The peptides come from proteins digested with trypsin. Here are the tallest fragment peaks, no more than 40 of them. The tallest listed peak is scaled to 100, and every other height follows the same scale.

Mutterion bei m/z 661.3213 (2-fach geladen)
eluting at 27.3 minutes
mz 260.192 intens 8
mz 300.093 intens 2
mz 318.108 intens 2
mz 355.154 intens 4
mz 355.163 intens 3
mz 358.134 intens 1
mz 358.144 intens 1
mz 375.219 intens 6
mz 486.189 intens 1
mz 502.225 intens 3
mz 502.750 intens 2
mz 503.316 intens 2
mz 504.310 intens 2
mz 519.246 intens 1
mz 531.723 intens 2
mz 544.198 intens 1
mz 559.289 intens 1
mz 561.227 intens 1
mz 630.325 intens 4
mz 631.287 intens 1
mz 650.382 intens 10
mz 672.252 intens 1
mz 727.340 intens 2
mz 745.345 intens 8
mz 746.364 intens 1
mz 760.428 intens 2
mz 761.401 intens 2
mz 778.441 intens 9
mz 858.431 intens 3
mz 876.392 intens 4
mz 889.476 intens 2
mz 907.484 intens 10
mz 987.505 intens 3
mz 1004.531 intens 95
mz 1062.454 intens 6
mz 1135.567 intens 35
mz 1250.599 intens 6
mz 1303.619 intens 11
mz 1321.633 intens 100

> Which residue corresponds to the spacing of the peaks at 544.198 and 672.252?
The step is 128.054; glutamine (Q) has residue mass 128.059 and matches it.

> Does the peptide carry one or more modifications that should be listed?
No modification to report.

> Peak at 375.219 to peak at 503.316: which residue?
For a gap of 128.097, the match is lysine (K), with residue mass 128.095.

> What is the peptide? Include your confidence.
ADMPEQFKDLK - very high

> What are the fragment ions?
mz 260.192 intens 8 y2
mz 300.093 intens 2 b3-H2O
mz 318.108 intens 2 b3
mz 355.154 intens 4 ?
mz 355.163 intens 3 ?
mz 358.134 intens 1 ?
mz 358.144 intens 1 ?
mz 375.219 intens 6 y3
mz 486.189 intens 1 ?
mz 502.225 intens 3 PEQF internal
mz 502.750 intens 2 ?
mz 503.316 intens 2 y4
mz 504.310 intens 2 ?
mz 519.246 intens 1 ?
mz 531.723 intens 2 b9²⁺
mz 544.198 intens 1 b5
mz 559.289 intens 1 y9-H2O²⁺
mz 561.227 intens 1 ?
mz 630.325 intens 4 ?
mz 631.287 intens 1 ?
mz 650.382 intens 10 y5
mz 672.252 intens 1 b6
mz 727.340 intens 2 ?
mz 745.345 intens 8 PEQFKD internal
mz 746.364 intens 1 ?
mz 760.428 intens 2 y6-H2O
mz 761.401 intens 2 y6-NH3
mz 778.441 intens 9 y6
mz 858.431 intens 3 ?
mz 876.392 intens 4 ?
mz 889.476 intens 2 y7-H2O
mz 907.484 intens 10 y7
mz 987.505 intens 3 y8-NH3
mz 1004.531 intens 95 y8
mz 1062.454 intens 6 b9
mz 1135.567 intens 35 y9
mz 1250.599 intens 6 y10
mz 1303.619 intens 11 ?
mz 1321.633 intens 100 precursor

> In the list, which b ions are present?
b3, b5, b6 and b9.

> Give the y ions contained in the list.
y2, y3, y4, y5, y6, y7, y8, y9 and y10.